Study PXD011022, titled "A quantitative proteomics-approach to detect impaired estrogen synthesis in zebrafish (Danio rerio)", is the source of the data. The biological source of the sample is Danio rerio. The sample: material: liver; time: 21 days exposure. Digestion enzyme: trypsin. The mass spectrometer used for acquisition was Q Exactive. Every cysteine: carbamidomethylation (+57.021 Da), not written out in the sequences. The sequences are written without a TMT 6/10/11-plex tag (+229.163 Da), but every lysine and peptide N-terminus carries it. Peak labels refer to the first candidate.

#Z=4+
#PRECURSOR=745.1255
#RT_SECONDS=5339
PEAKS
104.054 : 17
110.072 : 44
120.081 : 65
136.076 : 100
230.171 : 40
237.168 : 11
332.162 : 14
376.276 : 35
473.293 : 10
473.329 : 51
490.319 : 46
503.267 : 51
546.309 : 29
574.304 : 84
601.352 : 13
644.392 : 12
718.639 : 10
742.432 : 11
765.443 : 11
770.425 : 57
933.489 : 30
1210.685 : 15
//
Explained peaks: Imm-M at 104.054, Imm-H at 110.072, Imm-F at 120.081, Imm-Y at 136.076, cleaved tag at 230.171, internal-PAY at 332.162, y1 at 376.276, y2-17 at 473.293, y2 at 490.319, b3 at 503.267, a4 at 546.309, b4 at 574.304, y3-17 at 601.352, a6 at 742.432, y4 at 765.443, b6 at 770.425, b7 at 933.489
Peptide call: DTGAPVYMYEFQHPAYIFQNK
Assignment confidence: 90%
PTMs: only the fixed ones | Elemental formula: C134[13C]8H203N29[15N]2O37S | Error: -5.3 ppm | Taxon: Danio rerio | Observed mass: 2976.473 Da | Order not fixed by the main ion series: D1-G3, P5-V6, M8-I17, F18-Q19